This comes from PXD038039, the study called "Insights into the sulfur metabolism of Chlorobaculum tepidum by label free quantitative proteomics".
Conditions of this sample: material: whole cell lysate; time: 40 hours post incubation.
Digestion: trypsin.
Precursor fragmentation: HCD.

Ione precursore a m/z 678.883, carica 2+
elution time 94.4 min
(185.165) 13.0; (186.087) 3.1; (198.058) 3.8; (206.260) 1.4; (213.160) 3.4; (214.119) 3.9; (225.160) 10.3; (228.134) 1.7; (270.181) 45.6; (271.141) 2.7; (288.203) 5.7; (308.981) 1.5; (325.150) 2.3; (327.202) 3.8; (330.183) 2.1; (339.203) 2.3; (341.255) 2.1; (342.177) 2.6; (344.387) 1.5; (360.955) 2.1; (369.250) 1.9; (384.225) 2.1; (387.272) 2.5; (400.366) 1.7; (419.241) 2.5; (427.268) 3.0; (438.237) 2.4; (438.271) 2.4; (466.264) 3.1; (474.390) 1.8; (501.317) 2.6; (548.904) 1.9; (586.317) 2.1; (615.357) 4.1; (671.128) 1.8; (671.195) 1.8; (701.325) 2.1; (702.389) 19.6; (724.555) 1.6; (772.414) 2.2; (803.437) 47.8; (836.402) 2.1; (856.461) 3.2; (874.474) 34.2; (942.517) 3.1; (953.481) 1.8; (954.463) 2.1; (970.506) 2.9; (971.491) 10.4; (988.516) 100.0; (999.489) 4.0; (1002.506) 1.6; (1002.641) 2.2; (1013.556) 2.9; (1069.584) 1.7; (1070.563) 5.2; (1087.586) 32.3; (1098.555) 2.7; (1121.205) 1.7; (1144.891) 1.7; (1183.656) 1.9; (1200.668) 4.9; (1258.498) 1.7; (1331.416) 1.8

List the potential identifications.
GVLVNATSNNVIR - 0.99

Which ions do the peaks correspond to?
185.17: VL-CO internal, 186.09: NA internal, 213.16: VL internal, 214.12: VN internal, 270.18: b3, 288.20: y2, 327.20: LVN internal, 341.26: a4, 369.25: b4, 387.27: y3, 466.26: b5-NH3, 501.32: y4, 615.36: y5, 702.39: y6, 803.44: y7, 856.46: b9, 874.47: y8, 971.49: y9-NH3, 988.52: y9, 1070.56: y10-NH3, 1087.59: y10, 1200.67: y11

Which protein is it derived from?
Acetylornithine aminotransferase (argD, P59316), residues 359 to 371.

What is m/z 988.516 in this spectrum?
Identity of m/z 988.516: y9 - the last 9 residues (NATSNNVIR), charge 1+.

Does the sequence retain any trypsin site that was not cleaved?
No site was missed.

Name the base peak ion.
The ion at m/z 988.516 is y9, corresponding to the last 9 residues (NATSNNVIR), charge 1+.